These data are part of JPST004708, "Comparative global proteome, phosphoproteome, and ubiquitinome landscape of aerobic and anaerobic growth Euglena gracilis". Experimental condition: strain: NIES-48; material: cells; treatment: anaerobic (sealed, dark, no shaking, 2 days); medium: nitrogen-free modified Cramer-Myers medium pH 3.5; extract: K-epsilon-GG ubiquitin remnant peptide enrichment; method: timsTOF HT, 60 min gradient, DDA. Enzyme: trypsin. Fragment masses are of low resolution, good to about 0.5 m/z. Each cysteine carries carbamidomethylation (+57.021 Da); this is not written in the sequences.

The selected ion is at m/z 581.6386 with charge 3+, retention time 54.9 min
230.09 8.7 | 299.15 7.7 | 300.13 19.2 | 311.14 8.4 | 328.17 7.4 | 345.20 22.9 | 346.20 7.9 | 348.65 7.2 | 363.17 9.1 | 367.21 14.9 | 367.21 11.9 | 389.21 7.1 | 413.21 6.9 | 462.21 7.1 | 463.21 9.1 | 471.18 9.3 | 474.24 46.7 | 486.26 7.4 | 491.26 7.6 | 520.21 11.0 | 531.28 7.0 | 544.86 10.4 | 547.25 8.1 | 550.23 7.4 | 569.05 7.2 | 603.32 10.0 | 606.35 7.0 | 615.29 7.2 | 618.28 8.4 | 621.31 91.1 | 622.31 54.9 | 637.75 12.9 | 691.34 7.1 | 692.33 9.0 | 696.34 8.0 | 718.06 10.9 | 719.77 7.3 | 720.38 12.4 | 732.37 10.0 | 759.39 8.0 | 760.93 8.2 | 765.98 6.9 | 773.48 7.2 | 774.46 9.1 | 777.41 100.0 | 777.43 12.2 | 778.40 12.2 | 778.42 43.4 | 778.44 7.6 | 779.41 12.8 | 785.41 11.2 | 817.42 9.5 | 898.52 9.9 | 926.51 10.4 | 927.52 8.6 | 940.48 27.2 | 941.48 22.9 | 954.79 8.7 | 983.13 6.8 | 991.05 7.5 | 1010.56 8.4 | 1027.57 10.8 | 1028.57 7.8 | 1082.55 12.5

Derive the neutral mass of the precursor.
Taking the proton mass 1.00728 off the m/z and then multiplying by 3 gives 1741.894 Da.

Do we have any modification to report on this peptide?
None to report.

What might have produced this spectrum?
EVAIFTAAYGVFEVAR
Certainty: high, 99%
Could also be: none close

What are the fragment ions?
y7 = 777.41; y5 = 621.31; y4 = 474.24; y8 = 940.48; y3 = 345.20; b3 = 300.13; y10 = 1082.55; y6 = 720.38; y5-H2O = 603.32; b7 = 732.37; y8²⁺ = 471.18; y5²⁺ = 311.14; y7-H2O = 759.39; y3-NH3 = 328.17; y7²⁺ = 389.21; b4 = 413.21